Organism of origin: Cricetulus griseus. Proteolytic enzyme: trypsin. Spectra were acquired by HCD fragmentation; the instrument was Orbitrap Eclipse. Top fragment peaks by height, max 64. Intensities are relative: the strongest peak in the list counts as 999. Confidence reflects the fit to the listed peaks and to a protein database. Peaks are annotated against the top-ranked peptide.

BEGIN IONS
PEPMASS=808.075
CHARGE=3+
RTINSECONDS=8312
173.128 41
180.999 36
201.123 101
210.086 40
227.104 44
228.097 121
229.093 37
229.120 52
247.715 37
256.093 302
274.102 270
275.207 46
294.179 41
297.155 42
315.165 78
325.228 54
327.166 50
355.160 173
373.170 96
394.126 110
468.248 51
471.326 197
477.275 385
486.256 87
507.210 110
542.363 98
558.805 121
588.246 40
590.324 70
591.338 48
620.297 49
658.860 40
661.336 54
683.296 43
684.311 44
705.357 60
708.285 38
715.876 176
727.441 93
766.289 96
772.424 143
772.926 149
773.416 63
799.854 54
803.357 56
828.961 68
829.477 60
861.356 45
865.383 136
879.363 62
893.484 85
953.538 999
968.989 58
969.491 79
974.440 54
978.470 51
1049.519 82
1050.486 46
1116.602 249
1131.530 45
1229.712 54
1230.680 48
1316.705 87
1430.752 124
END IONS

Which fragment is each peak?
m/z 275.207: y2
m/z 471.326: y4
m/z 542.363: y5
m/z 727.441: y7
m/z 953.538: y9
m/z 477.275: y9^2
m/z 1116.602: y10
m/z 558.805: y10^2
m/z 1316.705: y12
m/z 658.860: y12^2
m/z 1430.752: y13
m/z 715.876: y13^2
m/z 772.424: y14^2
m/z 828.961: y15^2
m/z 893.484: y16^2
m/z 968.989: y17^2
m/z 274.102: b3
m/z 373.170: b4
m/z 486.256: b5
m/z 766.289: b7
m/z 879.363: b8
m/z 256.093: b3-H2O
m/z 355.160: b4-H2O
m/z 468.248: b5-H2O
m/z 861.356: b8-H2O
m/z 974.440: b9-H2O
m/z 173.128: int TV-CO
m/z 201.123: int TV
m/z 297.155: int QAP
m/z 315.165: int INS
m/z 394.126: int LC(+47.98)E
m/z 507.210: int LC(+47.98)EL
m/z 772.926: y14^2+i
m/z 969.491: y17^2+i

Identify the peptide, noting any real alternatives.
DGTVLC(+47.98)ELINSLYPEGQAPVKK
Assignment confidence: high

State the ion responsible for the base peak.
m/z: 953.538 | Ion: y9 | Description: the last 9 residues (PEGQAPVKK), charge 1+

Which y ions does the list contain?
y2, y4, y5, y7, y9, y10, y12, y13, y14, y15, y16 and y17.

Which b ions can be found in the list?
b3, b4, b5, b7 and b8.

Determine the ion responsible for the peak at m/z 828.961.
The peak at m/z 828.961 comes from y15^2, that is, the last 15 residues (LINSLYPEGQAPVKK), charge 2+.